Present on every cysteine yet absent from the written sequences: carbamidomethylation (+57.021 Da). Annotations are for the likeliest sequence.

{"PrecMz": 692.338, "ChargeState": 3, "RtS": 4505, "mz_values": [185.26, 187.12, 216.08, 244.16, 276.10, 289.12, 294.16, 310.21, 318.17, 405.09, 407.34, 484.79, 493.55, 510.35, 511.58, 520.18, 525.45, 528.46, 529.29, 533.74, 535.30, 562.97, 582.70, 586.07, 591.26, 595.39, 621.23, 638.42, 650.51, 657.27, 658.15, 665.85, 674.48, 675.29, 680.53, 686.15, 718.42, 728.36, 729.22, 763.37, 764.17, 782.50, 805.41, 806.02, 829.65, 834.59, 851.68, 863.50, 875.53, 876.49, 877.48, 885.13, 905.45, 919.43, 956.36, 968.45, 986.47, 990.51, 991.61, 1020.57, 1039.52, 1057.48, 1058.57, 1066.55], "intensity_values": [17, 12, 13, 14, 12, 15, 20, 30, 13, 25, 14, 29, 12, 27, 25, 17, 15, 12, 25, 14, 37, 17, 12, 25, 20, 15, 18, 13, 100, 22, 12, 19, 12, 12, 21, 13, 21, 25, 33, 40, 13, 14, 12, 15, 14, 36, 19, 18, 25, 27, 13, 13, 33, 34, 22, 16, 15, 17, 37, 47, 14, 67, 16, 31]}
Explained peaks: 535.30 y_4 | 650.51 y_5 | 763.37 y_6 | 834.59 y_7 | 905.45 y_8 | 986.47 b_9 | 1057.48 b_10 | 529.29 b_10++ | 586.07 b_11++ | 621.23 b_12++ | 968.45 b_9-H2O | 484.79 b_9-H2O++ | 1039.52 b_10-H2O | 728.36 a_7 | 1058.57 b_10 iso1
Proposed sequence: APGQLECETAIAALN[Deamidated]SCLR, probability 0.85 or something else, probability 0.15
Modifications: deamidation on N15
Elemental formula: C85H143N25O31S2
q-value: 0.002
Observed mass: 2073.992 Da
Order taken from the database: A1-T9, S16-R19

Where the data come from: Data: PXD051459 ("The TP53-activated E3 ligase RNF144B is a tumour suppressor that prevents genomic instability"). Taxon: Mus musculus. Cleavage enzyme: trypsin. Spectra from Orbitrap Eclipse, fragmentation method HCD. MS2 resolution: low (0.5 m/z tolerance).